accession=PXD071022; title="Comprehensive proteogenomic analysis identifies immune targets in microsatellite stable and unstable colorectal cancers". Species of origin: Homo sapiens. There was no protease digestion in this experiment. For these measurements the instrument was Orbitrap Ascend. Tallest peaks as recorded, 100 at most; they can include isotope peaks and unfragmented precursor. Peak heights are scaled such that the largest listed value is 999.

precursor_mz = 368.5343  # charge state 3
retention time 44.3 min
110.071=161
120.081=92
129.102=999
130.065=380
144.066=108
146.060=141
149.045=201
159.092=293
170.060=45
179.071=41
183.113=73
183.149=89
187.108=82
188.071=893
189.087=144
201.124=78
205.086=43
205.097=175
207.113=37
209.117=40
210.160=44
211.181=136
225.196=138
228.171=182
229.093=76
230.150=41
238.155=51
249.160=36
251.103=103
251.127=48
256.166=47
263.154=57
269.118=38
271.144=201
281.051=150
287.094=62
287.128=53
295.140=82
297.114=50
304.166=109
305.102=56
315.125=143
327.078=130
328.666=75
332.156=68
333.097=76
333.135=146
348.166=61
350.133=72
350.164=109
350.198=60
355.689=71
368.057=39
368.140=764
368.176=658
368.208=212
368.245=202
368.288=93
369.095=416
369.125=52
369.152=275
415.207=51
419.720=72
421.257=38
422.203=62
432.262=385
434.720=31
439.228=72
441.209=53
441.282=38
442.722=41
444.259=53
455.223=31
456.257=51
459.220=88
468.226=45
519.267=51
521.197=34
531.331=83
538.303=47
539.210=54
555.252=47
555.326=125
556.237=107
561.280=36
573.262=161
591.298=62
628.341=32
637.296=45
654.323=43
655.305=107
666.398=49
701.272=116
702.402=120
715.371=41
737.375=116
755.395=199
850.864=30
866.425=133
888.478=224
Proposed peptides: {"DTKNNVKVW": 0.99}
Modifications: none
Formula: C49H78N14O15
Theoretical neutral mass: 1102.5771 Da
Mass error: +3.6 ppm
Protein: Phospholipid-transporting ATPase ABCA1 (ABCA1, O95477)
Location: 1585-1593
Species: Homo sapiens
Order taken from the database: D1-T2, K3-N4
Assignments:
ion	m/z
imm. W	159.092
a2	189.087
y1	205.097
y2	304.166
y3	432.262
b4-H2O	441.209
y7++	444.259
b4	459.220
y4	531.331
b5-H2O	555.252
b5-NH3	556.237
b5	573.262
y5-NH3	628.341
b6-H2O	654.323
b6-NH3	655.305